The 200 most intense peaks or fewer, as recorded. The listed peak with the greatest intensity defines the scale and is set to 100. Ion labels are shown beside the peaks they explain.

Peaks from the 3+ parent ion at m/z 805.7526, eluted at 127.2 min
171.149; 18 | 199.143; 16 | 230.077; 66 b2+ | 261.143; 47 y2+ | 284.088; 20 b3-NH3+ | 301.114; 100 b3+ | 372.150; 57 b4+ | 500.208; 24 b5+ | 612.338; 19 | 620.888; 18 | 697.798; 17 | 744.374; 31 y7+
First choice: NDAAQPATQITALTFKPLDGTLE
Assignment confidence: highly likely, 90%
Modified residues: none
Theoretical neutral mass: 2414.2329 Da
Precursor mass error: +1.3 ppm
Cleavages seen: 6 of 22
Organism: Chlamydomonas reinhardtii
Stretches of unproven order: N1-D2, P6-K16, P17-T21, L22-E23

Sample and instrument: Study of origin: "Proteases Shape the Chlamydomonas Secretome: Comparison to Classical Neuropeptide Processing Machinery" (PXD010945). Sample source (organism): Chlamydomonas reinhardtii. Sample conditions: material: soluble secretome of mating gametes; extract: SDS-PAGE gel slice, tryptic digest. Protein digestion was performed with trypsin. Mass spectrometer: Orbitrap Fusion.